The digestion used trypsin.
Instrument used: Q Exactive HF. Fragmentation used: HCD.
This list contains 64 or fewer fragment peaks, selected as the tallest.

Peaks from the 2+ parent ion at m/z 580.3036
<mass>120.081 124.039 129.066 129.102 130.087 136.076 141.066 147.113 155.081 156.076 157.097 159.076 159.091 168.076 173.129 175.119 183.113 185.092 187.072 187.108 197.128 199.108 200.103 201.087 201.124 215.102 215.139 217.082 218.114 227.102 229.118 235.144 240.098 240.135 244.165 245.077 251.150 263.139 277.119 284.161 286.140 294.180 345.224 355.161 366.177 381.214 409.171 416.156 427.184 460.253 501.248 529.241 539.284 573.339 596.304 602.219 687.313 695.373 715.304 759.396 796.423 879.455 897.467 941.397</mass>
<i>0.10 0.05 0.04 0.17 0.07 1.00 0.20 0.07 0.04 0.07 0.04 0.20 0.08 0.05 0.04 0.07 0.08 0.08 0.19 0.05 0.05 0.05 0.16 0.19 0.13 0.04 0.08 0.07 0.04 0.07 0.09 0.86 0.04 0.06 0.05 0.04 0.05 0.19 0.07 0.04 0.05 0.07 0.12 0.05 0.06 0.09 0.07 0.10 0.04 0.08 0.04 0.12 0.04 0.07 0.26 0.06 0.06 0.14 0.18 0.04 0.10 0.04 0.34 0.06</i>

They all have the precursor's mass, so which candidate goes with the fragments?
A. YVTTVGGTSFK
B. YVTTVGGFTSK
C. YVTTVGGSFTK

Selected: A, YVTTVGGTSFK.

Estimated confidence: confident, 99%
Fragment matches: 120.081 is imm. F, 129.102 is y1-H2O, 130.087 is y1-NH3, 136.076 is imm. Y, 141.066 is internal GT-H2O, 147.113 is y1, 157.097 is internal VG, 159.076 is internal GT, 173.129 is internal VT-CO, 183.113 is internal VT-H2O, 201.124 is internal VT, 235.144 is a2, 263.139 is b2, 294.180 is y2, 381.214 is y3, 539.284 is y5, 596.304 is y6, 695.373 is y7, 796.423 is y8, 879.455 is y9-H2O, 897.467 is y9